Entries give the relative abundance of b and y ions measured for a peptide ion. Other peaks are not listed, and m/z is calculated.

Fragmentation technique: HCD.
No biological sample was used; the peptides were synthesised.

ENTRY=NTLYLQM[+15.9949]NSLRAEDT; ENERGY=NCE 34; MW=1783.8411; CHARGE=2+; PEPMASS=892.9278
# ProductMz,norm. int.,ion
120.066,4,y1
216.098,100,b2
235.092,8,y2
329.182,74,b3
364.135,1,y3
435.172,1,y4
492.245,18,b4
590.767,1,y10^2+
591.273,21,y5
605.329,4,b5
704.357,10,y6
733.388,1,b6
791.389,12,y7
905.432,20,y8
1052.468,15,y9
1081.498,1,b9
1180.526,17,y10
1194.582,4,b10
1293.610,17,y11
1350.683,2,b11
1456.674,12,y12
1569.758,2,y13
END

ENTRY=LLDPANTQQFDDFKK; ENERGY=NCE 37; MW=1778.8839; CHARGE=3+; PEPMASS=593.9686
# ProductMz,norm. int.,ion
147.113,45,y1
227.175,100,b2
269.155,1,y4^2+
275.208,58,y2
342.202,42,b3
400.203,3,y6^2+
422.276,77,y3
439.255,4,b4
510.292,6,b5
528.261,2,y8^2+
537.303,58,y4
578.785,8,y9^2+
624.335,9,b6
635.807,12,y10^2+
652.330,48,y5
671.325,15,y11^2+
719.852,64,y12^2+
725.383,3,b7
777.365,8,y13^2+
799.398,67,y6
927.457,43,y7
1055.516,16,y8
1156.563,41,y9
1270.606,40,y10
1341.643,24,y11
1438.696,3,y12
END

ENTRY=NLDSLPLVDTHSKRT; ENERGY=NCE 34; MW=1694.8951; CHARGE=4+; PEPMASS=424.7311
# ProductMz,norm. int.,ion
120.066,73,y1
228.134,53,b2
276.167,9,y2
282.147,3,y7^3+
314.680,47,y5^2+
315.170,9,y8^3+
343.161,25,b3
365.204,72,y6^2+
385.216,20,y10^3+
404.262,12,y3
422.717,56,y7^2+
430.193,20,b4
472.251,100,y8^2+
491.294,57,y4
528.793,50,y9^2+
577.320,40,y10^2+
628.353,31,y5
729.400,30,y6
844.427,42,y7
943.496,24,y8
1056.580,5,y9
END

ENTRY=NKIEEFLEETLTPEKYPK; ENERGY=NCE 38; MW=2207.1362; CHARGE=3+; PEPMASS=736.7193
# ProductMz,norm. int.,ion
147.113,27,y1
243.140,35,b4^2+
244.166,74,y2
268.166,6,y4^2+
356.229,24,b3
381.213,26,y6^2+
407.229,31,y3
431.737,6,y7^2+
485.272,10,b4
535.324,18,y4
614.314,19,b5
664.366,9,y5
761.419,100,y6
862.467,29,y7
874.467,19,b7
975.551,14,y8
1003.509,12,b8
1076.599,11,y9
1132.552,8,b9
1205.641,11,y10
1233.600,6,b10
1334.684,5,y11
END

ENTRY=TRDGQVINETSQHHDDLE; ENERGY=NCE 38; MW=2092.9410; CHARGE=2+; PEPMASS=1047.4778
# ProductMz,norm. int.,ion
258.156,26,b2
373.183,49,b3
430.204,36,b4
541.231,39,y9^2+
558.263,41,b5
628.257,100,y5
657.331,49,b6
765.316,25,y6
770.416,45,b7
859.896,32,b15^2+
884.458,35,b8
917.409,54,b16^2+
1013.501,45,b9
1114.549,23,b10
1329.639,96,b12
1466.698,50,b13
END

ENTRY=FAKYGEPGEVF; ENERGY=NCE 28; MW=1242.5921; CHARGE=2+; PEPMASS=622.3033
# ProductMz,norm. int.,ion
166.086,53,y1
219.113,13,b2
265.155,71,y2
347.208,5,b3
394.197,1,y3
397.198,2,b7^2+
425.708,4,b8^2+
451.219,1,y4
490.230,44,b9^2+
510.271,9,b4
539.764,12,b10^2+
548.271,48,y5
567.293,5,b5
677.314,2,y6
696.335,50,b6
734.336,1,y7
793.388,3,b7
850.409,8,b8
897.399,3,y8
979.452,100,b9
1025.494,13,y9
1078.520,20,b10
1096.531,3,y10
END

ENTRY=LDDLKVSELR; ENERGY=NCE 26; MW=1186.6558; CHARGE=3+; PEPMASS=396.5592
# ProductMz,norm. int.,ion
175.119,4,y1
229.118,8,b2
288.203,11,y2
344.145,6,b3
366.224,15,y6^2+
417.246,4,y3
422.766,26,y7^2+
457.229,1,b4
480.280,31,y8^2+
504.278,22,y4
537.793,100,y9^2+
603.346,31,y5
731.441,9,y6
END

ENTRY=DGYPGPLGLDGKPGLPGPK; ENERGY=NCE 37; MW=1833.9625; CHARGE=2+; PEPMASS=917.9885
# ProductMz,norm. int.,ion
147.113,4,y1
244.166,20,y2
301.187,15,y3
336.119,4,b3
398.240,100,y4
511.324,3,y5
624.869,3,y13^2+
665.398,69,y7
673.396,13,y14^2+
701.906,8,y15^2+
750.433,23,y16^2+
793.493,3,y8
850.515,28,y9
965.541,22,y10
1078.625,9,y11
1135.647,24,y12
1248.731,8,y13
1345.784,3,y14
1402.805,7,y15
1499.858,3,y16
END

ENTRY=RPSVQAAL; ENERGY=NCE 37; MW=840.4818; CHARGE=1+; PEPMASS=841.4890
# ProductMz,norm. int.,ion
254.161,80,b2
341.193,23,b3
440.262,47,b4
568.320,33,b5
639.357,31,b6
685.388,44,y7
710.394,100,b7
END

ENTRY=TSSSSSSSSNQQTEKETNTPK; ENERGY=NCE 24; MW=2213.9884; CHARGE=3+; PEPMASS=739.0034
# ProductMz,norm. int.,ion
189.087,45,b2
244.166,6,y2
276.119,3,b3
363.151,6,b4
450.183,4,b5
524.269,2,y9^2+
537.215,3,b6
709.350,5,y12^2+
752.866,19,y13^2+
796.382,33,y14^2+
839.898,47,y15^2+
883.414,64,y16^2+
926.930,59,y17^2+
970.446,50,y18^2+
1013.962,100,y19^2+
1057.478,4,y20^2+
END